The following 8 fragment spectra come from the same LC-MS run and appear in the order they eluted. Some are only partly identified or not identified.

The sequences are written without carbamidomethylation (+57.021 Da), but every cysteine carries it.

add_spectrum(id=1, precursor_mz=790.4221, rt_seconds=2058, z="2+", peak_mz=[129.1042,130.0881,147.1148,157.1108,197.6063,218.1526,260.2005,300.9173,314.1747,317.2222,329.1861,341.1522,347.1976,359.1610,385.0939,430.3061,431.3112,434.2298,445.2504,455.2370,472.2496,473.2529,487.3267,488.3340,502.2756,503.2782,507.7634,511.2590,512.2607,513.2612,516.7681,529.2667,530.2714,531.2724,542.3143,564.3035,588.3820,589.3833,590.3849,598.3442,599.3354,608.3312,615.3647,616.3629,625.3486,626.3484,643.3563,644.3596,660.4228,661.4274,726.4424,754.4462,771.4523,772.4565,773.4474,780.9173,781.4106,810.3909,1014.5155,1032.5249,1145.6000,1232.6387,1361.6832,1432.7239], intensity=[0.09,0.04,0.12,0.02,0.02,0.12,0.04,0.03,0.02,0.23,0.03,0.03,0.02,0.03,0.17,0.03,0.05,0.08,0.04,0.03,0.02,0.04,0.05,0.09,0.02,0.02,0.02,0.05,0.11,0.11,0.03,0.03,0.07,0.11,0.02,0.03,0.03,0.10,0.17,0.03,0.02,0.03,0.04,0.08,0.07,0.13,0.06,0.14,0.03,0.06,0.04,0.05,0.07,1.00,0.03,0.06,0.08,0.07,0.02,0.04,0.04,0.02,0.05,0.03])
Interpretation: RPISYNEATISEAK via the M+1 peak (prob. 90%)
Peaks accounted for: 147.1148 is y1 +K, 218.1526 is y2 +A, 347.1976 is y3 +E, 434.2298 is y4 +S, 1032.5249 is b9, 516.7681 is b9(2+), 1145.6000 is b10 +I, 1232.6387 is b11 +S, 1361.6832 is b12 +E, 1432.7239 is b13 +A, 129.1042 is y1-H2O, 130.0881 is y1-NH3, 329.1861 is y3-H2O, 599.3354 is b5-H2O, 1014.5155 is b9-H2O, 507.7634 is b9-H2O(2+), 564.3035 is b10-H2O(2+), 780.9173 is precursor-H2O(2+), 781.4106 is precursor-NH3(2+)

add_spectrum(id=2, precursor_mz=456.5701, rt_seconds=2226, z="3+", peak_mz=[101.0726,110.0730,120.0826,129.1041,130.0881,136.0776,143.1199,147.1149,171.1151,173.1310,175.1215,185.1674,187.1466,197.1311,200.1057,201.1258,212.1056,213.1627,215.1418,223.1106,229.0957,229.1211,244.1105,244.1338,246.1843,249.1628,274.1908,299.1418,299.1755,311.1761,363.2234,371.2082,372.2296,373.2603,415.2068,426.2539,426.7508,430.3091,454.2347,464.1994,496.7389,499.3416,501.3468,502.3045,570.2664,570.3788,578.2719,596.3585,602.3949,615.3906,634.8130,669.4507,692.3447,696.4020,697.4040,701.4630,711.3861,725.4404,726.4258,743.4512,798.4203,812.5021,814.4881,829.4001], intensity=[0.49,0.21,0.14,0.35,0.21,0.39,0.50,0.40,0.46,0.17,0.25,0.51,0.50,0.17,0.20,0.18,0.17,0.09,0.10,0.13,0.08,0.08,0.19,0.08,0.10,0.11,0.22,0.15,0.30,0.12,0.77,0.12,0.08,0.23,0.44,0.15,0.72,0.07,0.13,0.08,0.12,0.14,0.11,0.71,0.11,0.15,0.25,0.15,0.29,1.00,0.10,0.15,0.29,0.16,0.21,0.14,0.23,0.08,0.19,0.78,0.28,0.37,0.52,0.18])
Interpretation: VIYYHGWQSSK (prob. 99%)
Peaks accounted for: 147.1149 is y1 +K, 692.3447 is y6, 829.4001 is y7 +H, 415.2068 is y7(2+), 496.7389 is y8(2+) +Y, 578.2719 is y9(2+) +Y, 634.8130 is y10(2+) +I, 213.1627 is b2 +VI, 129.1041 is y1-H2O, 130.0881 is y1-NH3, 185.1674 is a2, 101.0726 is Q immonium, 110.0730 is H immonium, 136.0776 is Y immonium

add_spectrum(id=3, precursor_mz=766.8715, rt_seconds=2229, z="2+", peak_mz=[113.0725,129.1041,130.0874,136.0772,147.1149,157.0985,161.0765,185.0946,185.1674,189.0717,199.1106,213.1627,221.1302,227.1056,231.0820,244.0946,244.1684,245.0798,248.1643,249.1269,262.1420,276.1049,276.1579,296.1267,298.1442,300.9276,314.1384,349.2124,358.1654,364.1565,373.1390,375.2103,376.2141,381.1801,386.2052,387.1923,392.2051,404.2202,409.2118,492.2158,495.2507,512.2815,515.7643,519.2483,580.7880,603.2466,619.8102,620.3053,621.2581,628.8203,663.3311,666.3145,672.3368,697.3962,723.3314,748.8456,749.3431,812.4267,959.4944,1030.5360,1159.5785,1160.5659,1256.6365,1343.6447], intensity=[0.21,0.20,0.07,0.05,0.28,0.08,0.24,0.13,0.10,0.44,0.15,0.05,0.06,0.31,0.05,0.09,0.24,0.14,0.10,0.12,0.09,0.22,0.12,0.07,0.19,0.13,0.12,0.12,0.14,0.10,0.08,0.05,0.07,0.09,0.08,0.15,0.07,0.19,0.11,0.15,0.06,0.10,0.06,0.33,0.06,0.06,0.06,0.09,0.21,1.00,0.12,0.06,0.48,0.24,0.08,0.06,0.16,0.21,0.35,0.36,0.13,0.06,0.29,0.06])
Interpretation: GMSPEAFDGKYTTK via the M+1 peak (prob. 99%)
Peaks accounted for: 147.1149 is y1 +K, 248.1643 is y2 +T, 349.2124 is y3 +T, 512.2815 is y4 +Y, 697.3962 is y6 +GK, 812.4267 is y7 +D, 959.4944 is y8 +F, 1030.5360 is y9 +A, 1159.5785 is y10 +E, 1256.6365 is y11 +P, 628.8203 is y11(2+), 672.3368 is y12(2+) +S, 189.0717 is b2 +GM, 276.1049 is b3 +S, 129.1041 is y1-H2O, 130.0874 is y1-NH3, 495.2507 is y4-NH3, 619.8102 is y11-H2O(2+), 620.3053 is y11-NH3(2+), 663.3311 is y12-H2O(2+), 161.0765 is a2, 157.0985 is internal SP-CO, 185.0946 is internal SP, 199.1106 is internal PE-CO, 227.1056 is internal PE, 296.1267 is internal SPE-H2O, 298.1442 is internal PEA, 314.1384 is internal SPE, 136.0772 is Y immonium

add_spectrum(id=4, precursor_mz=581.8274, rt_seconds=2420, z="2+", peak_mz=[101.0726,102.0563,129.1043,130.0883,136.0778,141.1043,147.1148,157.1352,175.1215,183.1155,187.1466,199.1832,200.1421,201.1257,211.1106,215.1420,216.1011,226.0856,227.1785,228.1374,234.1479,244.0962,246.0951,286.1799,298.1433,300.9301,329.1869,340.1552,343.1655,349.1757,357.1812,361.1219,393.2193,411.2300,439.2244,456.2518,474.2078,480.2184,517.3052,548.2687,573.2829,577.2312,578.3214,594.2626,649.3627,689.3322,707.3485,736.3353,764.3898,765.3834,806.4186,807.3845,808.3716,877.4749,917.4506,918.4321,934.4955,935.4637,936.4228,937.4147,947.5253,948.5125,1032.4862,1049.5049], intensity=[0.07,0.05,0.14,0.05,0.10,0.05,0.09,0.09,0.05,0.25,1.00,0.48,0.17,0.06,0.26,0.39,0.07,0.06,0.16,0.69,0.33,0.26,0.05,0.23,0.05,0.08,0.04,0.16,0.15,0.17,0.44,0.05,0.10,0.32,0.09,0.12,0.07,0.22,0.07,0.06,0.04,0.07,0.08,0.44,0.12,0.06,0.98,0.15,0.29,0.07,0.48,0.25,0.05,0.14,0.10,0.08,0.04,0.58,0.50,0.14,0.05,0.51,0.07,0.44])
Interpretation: TIAIN(deam)AGSSSLK (prob. 99%)
Peaks accounted for: 147.1148 is y1 +K, 578.3214 is y6, 649.3627 is y7 +A, 764.3898 is y8 +N(deam), 877.4749 is y9 +I, 948.5125 is y10 +A, 215.1420 is b2 +TI, 286.1799 is b3 +A, 129.1043 is y1-H2O, 130.0883 is y1-NH3, 187.1466 is a2, 216.1011 is internal AGS, 244.0962 is internal N(deam)AG, 357.1812 is internal IN(deam)AG

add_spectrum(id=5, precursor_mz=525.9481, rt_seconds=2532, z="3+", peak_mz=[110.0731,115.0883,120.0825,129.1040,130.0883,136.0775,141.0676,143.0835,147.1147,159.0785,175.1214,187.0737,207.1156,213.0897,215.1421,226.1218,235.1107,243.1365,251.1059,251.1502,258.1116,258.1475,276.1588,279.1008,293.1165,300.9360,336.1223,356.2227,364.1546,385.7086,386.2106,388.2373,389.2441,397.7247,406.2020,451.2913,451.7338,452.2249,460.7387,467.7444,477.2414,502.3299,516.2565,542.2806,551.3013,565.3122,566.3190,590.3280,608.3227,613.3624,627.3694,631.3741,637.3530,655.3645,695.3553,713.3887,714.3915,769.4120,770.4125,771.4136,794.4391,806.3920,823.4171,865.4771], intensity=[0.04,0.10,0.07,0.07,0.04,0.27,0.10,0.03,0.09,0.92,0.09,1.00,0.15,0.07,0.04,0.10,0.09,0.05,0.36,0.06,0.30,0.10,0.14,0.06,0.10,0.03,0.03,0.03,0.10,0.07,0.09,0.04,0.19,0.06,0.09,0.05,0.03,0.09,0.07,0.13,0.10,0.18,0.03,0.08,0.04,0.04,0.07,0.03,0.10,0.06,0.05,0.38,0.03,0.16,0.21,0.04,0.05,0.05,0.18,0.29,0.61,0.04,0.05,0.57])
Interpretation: IHSFGLPQSGYVNR via the M+1 peak (prob. 99%)
Peaks accounted for: 175.1214 is y1 +R, 388.2373 is y3 +VN, 551.3013 is y4 +Y, 608.3227 is y5 +G, 695.3553 is y6 +S, 823.4171 is y7 +Q, 460.7387 is y8(2+) +P, 251.1502 is b2 +IH, 542.2806 is b5 +SFG, 655.3645 is b6 +L, 806.3920 is y7-NH3, 451.7338 is y8-H2O(2+), 452.2249 is y8-NH3(2+), 637.3530 is b6-H2O, 627.3694 is a6, 110.0731 is H immonium, 120.0825 is F immonium, 136.0775 is Y immonium

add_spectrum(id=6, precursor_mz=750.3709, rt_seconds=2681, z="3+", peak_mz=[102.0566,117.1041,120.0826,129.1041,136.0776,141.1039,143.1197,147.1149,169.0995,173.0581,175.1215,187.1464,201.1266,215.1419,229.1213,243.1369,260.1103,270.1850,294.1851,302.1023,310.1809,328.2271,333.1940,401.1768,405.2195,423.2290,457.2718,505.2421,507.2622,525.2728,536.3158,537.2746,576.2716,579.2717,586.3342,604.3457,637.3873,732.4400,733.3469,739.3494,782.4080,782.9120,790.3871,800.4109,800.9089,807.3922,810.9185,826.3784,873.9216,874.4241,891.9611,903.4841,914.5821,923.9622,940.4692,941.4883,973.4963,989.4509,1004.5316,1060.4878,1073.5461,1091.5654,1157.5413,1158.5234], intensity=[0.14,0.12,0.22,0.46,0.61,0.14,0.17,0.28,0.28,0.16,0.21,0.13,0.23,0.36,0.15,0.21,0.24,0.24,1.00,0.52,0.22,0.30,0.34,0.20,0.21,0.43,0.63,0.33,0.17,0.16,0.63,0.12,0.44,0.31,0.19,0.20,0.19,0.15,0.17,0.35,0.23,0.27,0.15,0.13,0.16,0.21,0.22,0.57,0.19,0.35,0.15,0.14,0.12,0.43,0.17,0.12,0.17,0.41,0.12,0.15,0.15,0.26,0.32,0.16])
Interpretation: NPGLHGVDITSPAYSYAGDGTR via the M+1 peak (prob. 99%)
Peaks accounted for: 175.1215 is y1 +R, 333.1940 is y3 +GT, 505.2421 is y5 +GD, 739.3494 is y7 +YA, 826.3784 is y8 +S, 989.4509 is y9 +Y, 1060.4878 is y10 +A, 1157.5413 is y11 +P, 579.2717 is y11(2+), 790.3871 is b8, 903.4841 is b9 +I, 1004.5316 is b10 +T, 1091.5654 is b11 +S, 1073.5461 is b11-H2O, 537.2746 is b11-H2O(2+), 136.0776 is Y immonium

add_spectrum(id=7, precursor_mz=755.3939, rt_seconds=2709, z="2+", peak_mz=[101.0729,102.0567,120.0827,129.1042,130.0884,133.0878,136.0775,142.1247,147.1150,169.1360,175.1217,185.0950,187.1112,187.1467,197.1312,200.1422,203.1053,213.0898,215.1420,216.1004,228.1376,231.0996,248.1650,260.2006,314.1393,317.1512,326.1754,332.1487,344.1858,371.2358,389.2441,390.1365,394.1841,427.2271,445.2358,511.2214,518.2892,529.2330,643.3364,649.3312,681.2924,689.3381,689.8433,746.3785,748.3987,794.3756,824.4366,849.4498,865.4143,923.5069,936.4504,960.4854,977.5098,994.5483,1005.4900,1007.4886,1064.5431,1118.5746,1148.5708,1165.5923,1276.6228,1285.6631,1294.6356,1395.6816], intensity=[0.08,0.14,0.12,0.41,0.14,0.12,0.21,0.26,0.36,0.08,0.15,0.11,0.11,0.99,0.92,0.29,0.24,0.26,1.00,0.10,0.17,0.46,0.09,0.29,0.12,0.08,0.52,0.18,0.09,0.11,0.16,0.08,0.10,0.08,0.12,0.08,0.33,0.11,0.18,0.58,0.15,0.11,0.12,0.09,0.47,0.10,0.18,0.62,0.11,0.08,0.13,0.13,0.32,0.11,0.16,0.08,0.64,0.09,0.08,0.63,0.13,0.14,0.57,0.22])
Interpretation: ITETSQTVMEELK via the M+1 peak (prob. 99%)
Peaks accounted for: 147.1150 is y1 +K, 260.2006 is y2 +L, 389.2441 is y3 +E, 518.2892 is y4 +E, 649.3312 is y5 +M, 748.3987 is y6 +V, 849.4498 is y7 +T, 977.5098 is y8 +Q, 1064.5431 is y9 +S, 1165.5923 is y10 +T, 1294.6356 is y11 +E, 1395.6816 is y12 +T, 215.1420 is b2 +IT, 344.1858 is b3 +E, 445.2358 is b4 +T, 129.1042 is y1-H2O, 130.0884 is y1-NH3, 371.2358 is y3-H2O, 960.4854 is y8-NH3, 1148.5708 is y10-NH3, 1276.6228 is y11-H2O, 689.3381 is y12-H2O(2+), 197.1312 is b2-H2O, 326.1754 is b3-H2O, 427.2271 is b4-H2O, 187.1467 is a2, 746.3785 is precursor-NH3(2+), 203.1053 is internal TE-CO, 213.0898 is internal TE-H2O, 216.1004 is internal SQ, 231.0996 is internal TE, 314.1393 is internal TET-H2O, 317.1512 is internal TSQ, 332.1487 is internal TET, 390.1365 is internal MEE, 101.0729 is Q immonium, 102.0567 is E immonium, 689.8433 is y12-H2O(2+) isotope

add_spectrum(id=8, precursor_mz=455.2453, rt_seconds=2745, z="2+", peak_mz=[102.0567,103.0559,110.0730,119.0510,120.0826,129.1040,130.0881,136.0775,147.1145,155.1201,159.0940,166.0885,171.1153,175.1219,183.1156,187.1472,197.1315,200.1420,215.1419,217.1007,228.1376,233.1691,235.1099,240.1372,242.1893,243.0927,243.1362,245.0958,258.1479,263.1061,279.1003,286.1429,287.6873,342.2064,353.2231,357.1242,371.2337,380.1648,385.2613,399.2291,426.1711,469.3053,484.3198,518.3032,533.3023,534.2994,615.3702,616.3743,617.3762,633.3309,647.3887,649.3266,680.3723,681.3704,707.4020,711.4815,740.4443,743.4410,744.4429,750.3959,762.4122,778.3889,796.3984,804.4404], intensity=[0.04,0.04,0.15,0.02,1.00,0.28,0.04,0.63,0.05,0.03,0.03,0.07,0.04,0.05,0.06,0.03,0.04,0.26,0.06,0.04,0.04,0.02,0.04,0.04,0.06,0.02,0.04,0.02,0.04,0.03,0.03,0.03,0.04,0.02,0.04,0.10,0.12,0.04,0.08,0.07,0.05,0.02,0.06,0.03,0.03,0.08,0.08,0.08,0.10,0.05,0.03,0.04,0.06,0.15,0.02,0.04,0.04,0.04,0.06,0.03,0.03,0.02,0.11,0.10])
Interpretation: IKEIYN(-nh3)F (prob. 75%)
Peaks accounted for: 166.0885 is y1 +F, 263.1061 is y2 +N(-nh3), 426.1711 is y3 +Y, 796.3984 is y6 +KEI, 242.1893 is b2 +IK, 371.2337 is b3 +E, 484.3198 is b4 +I, 647.3887 is b5 +Y, 245.0958 is y2-H2O, 778.3889 is y6-H2O, 353.2231 is b3-H2O, 215.1419 is internal EI-CO, 240.1372 is internal KE-H2O, 243.1362 is internal EI, 258.1479 is internal KE, 534.2994 is internal KEIY, 102.0567 is E immonium, 120.0826 is F immonium, 136.0775 is Y immonium

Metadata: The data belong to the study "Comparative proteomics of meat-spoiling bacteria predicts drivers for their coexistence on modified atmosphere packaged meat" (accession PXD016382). enzyme=trypsin. Note that the data were acquired on Q Exactive HF-X with HCD fragmentation.